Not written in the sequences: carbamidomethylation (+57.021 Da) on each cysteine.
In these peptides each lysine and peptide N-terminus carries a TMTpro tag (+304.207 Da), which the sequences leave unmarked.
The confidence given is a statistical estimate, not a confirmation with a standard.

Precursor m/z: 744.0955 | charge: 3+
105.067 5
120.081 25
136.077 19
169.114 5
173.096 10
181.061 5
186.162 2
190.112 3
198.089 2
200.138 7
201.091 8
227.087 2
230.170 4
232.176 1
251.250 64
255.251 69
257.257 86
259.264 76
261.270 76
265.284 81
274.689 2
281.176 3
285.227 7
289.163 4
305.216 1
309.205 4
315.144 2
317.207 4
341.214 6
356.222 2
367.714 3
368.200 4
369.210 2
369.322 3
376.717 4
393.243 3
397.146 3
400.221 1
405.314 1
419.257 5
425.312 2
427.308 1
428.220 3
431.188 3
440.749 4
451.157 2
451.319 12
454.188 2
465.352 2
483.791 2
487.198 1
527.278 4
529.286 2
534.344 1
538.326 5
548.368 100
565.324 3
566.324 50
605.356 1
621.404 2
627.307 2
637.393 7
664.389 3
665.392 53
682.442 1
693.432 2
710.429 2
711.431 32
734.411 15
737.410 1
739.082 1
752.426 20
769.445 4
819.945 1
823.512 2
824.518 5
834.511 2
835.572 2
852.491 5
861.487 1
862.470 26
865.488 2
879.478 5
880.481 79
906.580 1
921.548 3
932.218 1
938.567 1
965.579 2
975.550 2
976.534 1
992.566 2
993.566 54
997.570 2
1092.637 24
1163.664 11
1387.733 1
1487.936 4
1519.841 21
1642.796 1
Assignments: [(451.319, "y1"), (548.368, "y2"), (274.689, "y2++"), (711.431, "y3"), (356.222, "y3++"), (824.518, "y4"), (938.567, "y5"), (419.257, "b1"), (566.324, "b2"), (665.392, "b3"), (752.426, "b4"), (880.481, "b5"), (993.566, "b6"), (1092.637, "b7"), (1163.664, "b8"), (1519.841, "b11"), (734.411, "b4-H2O"), (862.470, "b5-H2O"), (975.550, "b6-H2O"), (976.534, "b6-NH3"), (538.326, "a2"), (637.393, "a3"), (852.491, "a5"), (120.081, "F immonium"), (136.077, "Y immonium"), (305.216, "intact tag")]
ID: NFVSQIVAENLYPK
Posterior probability: 0.99
Theoretical neutral mass: 2229.2654 Da; Backbone bonds with an ion: 13 of 13; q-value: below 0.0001; Source protein: Torsin (Tor1b, A0A8C2N1C1); Organism: Cricetulus griseus; Neutral mass: 2229.265 Da

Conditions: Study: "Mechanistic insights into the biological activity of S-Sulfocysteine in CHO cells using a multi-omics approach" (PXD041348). This sample is of Cricetulus griseus origin. Sample conditions: run type: fraction series; strain: CHO-K1 GS; material: cells; extract: tryptic peptides, high pH reversed-phase fraction; fraction: fraction 4. Enzymatic digestion was performed using trypsin. Instrument = timsTOF Pro.